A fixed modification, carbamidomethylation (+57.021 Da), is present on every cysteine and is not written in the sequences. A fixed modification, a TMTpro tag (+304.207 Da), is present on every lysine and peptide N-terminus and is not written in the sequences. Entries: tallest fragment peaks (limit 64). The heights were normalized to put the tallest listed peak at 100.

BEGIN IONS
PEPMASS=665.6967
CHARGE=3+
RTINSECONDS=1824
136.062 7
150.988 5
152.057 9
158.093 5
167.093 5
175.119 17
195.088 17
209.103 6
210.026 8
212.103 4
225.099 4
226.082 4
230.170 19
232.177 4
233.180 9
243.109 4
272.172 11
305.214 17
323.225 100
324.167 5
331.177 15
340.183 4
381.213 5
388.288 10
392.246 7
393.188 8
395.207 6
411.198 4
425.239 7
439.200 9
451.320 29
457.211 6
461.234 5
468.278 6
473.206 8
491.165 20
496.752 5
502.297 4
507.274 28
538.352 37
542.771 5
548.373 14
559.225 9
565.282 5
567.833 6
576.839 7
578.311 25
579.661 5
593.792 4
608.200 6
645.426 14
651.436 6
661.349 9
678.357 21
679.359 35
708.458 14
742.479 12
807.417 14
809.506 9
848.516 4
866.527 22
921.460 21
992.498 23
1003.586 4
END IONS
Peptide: SDATQNAHGTGISK - high, 99%
Mods: only the fixed ones | Calculated mass: 1994.0678 Da | Backbone bonds with an ion: 13 of 13 | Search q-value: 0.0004 | Source protein: Forkhead box protein J3 (Foxj3, Q8BUR3) | Location: 42-55 | Protein's organism: Mus musculus | Observed mass: 1994.068 Da | Residues the ladder does not order: none
Explained peaks: intact tag = 305.21; b1 = 392.25; y1 = 451.32; y7^2 = 502.30; b2 = 507.27; y2 = 538.35; b8^2 = 565.28; b3 = 578.31; b9^2 = 593.79; y3 = 651.44; b4-18 = 661.35; b4 = 679.36; y4 = 708.46; b5 = 807.42; y5 = 809.51; y6-18 = 848.52; y6 = 866.53; b6 = 921.46; b7 = 992.50; y7 = 1003.59

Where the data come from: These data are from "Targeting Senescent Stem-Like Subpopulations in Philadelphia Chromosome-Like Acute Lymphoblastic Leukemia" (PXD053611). Species sampled: Mus musculus. Cells were lysed, digested, desalted and labelled with TMT16, then pooled. The pool was separated by high-pH HPLC into 40 fractions concatenated to 20. Phosphopeptides were enriched with TiO2 and analysed on a Q Exactive HF. Recorded for this sample: run type: fraction series; material: leukemia cells from xenograft; health: CRLF2-rearranged Ph-like B-cell acute lymphoblastic leukemia; treatment: ruxolitinib in vivo; extract: TiO2 phosphopeptide enrichment; mixed channels: ruxolitinib 0, 3, 7, 28, 56 days in two xenograft models; fraction: 19. Digested with trypsin. Which instrument and fragmentation? Q Exactive HF and HCD.